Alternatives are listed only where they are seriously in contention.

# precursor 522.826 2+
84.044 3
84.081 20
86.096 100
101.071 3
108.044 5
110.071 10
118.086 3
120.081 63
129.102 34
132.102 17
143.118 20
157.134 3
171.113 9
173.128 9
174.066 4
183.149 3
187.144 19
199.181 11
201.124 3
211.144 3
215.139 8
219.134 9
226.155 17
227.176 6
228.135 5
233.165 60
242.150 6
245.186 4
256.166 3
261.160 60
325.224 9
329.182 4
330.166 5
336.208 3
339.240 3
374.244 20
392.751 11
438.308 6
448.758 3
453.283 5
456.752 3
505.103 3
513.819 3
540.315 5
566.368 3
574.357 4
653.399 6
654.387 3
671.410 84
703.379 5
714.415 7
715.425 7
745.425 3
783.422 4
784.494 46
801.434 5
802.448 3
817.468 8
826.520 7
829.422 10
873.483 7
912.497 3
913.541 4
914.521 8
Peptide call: FLLPKVQSI (99%)
Modifications: none | Chemical formula: C51H85N11O12 | Calculated monoisotopic mass: 1043.6379 Da | Explained intensity: 73% | Organism: Homo sapiens
Assignments:
84.044 3 = imm Q-NH3
84.081 20 = imm K-NH3
86.096 100 = imm L/I
101.071 3 = imm Q
108.044 5 = ?
110.071 10 = ?
118.086 3 = ?
120.081 63 = imm F
129.102 34 = ?
132.102 17 = y1
143.118 20 = ?
157.134 3 = ?
171.113 9 = ?
173.128 9 = ?
174.066 4 = ?
183.149 3 = int(LP-CO)
187.144 19 = ?
199.181 11 = int(LL-CO)
201.124 3 = y2-H2O
211.144 3 = int(LP)
215.139 8 = ?
219.134 9 = y2
226.155 17 = int(PK)
227.176 6 = int(LL)
228.135 5 = int(VQ)
233.165 60 = a2
242.150 6 = ?
245.186 4 = ?
256.166 3 = ?
261.160 60 = b2
325.224 9 = int(PKV)
329.182 4 = y3-H2O
330.166 5 = y3-NH3
336.208 3 = y6²⁺
339.240 3 = int(LPK)
374.244 20 = b3
392.751 11 = y7²⁺
438.308 6 = int(LPKV)
448.758 3 = ?
453.283 5 = b4-H2O
456.752 3 = ?
505.103 3 = ?
513.819 3 = precursor-H2O²⁺
540.315 5 = int(PKVQS)
566.368 3 = ?
574.357 4 = y5
653.399 6 = y6-H2O
654.387 3 = y6-NH3
671.410 84 = y6
703.379 5 = ?
714.415 7 = ?
715.425 7 = ?
745.425 3 = ?
783.422 4 = ?
784.494 46 = y7
801.434 5 = ?
802.448 3 = ?
817.468 8 = ?
826.520 7 = b7
829.422 10 = ?
873.483 7 = ?
912.497 3 = ?
913.541 4 = ?
914.521 8 = ?

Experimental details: Source species: Homo sapiens. The analysis was done without digesting the sample with a protease. Spectra were acquired by HCD fragmentation; the instrument was Orbitrap Fusion.